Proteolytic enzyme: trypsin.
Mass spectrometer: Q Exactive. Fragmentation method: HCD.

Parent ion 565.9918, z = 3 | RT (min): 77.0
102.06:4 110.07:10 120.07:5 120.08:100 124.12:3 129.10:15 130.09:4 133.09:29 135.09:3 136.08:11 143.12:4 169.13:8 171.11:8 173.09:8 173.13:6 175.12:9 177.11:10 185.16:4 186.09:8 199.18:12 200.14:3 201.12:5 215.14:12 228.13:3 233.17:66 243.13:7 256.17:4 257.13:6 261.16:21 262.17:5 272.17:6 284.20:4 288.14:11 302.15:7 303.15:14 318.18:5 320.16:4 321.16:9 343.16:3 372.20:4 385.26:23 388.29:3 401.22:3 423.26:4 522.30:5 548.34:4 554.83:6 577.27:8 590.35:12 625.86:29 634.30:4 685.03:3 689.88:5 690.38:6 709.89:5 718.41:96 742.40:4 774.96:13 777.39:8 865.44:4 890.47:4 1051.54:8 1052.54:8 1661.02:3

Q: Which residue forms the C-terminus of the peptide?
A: Arginine [R].

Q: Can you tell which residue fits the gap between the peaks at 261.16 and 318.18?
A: The match is glycine (G): gap 57.02, residue mass 57.02.

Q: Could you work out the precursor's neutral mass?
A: 1694.954 Da = 3 × (m/z − 1.00728).

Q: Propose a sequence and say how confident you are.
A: FLGQAALLPREDLPR
P(correct): 0.99

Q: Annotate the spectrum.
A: y1 175.12, y2 272.17, y3 385.26, y9 2+ 554.83, y10 2+ 590.35, y11 2+ 625.86, y13 2+ 718.41, y14 2+ 774.96, b2 261.16, b3 318.18, y7-NH3 865.44, y13-NH3 2+ 709.89, a2 233.17, internal-LG-CO 143.12, internal-LG 171.11, internal-GQ 186.09, internal-AAL 256.17, internal-GQA 257.13, immonium E 102.06, immonium F 120.08

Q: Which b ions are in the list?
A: b2 and b3.

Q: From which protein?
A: SPX domain-containing protein (AXG93_3817s1180, A0A176W241), residues 269 to 283.

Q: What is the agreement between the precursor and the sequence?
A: The deviation from the calculated m/z of 565.9895 is +4.0 ppm.

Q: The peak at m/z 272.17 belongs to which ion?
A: Identity of m/z 272.17: y2 - the last 2 residues (PR), charge 1+.